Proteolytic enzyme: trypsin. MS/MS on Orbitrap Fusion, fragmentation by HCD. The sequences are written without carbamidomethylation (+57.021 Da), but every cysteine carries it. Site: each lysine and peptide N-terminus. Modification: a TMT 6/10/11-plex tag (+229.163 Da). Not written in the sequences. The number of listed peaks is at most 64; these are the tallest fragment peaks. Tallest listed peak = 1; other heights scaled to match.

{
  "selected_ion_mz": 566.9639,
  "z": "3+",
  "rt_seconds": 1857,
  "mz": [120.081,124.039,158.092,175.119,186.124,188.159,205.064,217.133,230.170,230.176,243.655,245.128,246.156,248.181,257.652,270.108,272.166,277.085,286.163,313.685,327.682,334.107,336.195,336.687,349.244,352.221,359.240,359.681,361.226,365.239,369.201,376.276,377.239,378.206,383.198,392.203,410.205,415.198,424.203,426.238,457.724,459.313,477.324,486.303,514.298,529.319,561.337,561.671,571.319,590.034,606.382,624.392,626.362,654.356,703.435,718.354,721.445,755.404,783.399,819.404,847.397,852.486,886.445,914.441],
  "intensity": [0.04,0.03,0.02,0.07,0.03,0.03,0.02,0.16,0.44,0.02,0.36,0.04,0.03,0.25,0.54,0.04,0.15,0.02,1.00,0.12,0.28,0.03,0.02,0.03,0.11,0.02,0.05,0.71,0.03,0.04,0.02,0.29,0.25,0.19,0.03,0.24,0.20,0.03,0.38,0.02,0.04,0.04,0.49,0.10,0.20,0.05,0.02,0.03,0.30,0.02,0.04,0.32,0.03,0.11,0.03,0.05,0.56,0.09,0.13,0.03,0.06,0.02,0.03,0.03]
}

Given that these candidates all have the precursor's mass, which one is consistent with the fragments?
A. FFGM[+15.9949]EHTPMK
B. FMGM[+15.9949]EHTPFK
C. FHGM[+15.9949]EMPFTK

Final answer: C, FHGM[+15.9949]EMPFTK. b and y ions with a match: 2 for A, 4 for B and 15 for C.

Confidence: very high
Assignments:
  120.081 imm(F)
  205.064 int GM[+15.9949]
  217.133 int PF-28
  230.170 whole tag
  245.128 int PF
  257.652 b2(2+)
  277.085 int M[+15.9949]E
  286.163 b3(2+)
  334.107 int GM[+15.9949]E
  349.244 a1
  352.221 y4-18(2+)
  359.681 b4(2+)
  361.226 y4(2+)
  376.276 y1
  377.239 b1
  415.198 b5-18(2+)
  424.203 b5(2+)
  459.313 y2-18
  477.324 y2
  486.303 a2
  514.298 b2
  571.319 b3
  606.382 y3-18
  624.392 y3
  654.356 b4-64
  703.435 y4-18
  718.354 b4
  721.445 y4
  783.399 b5-64
  819.404 a5
  847.397 b5
  852.486 y5
  914.441 b6-64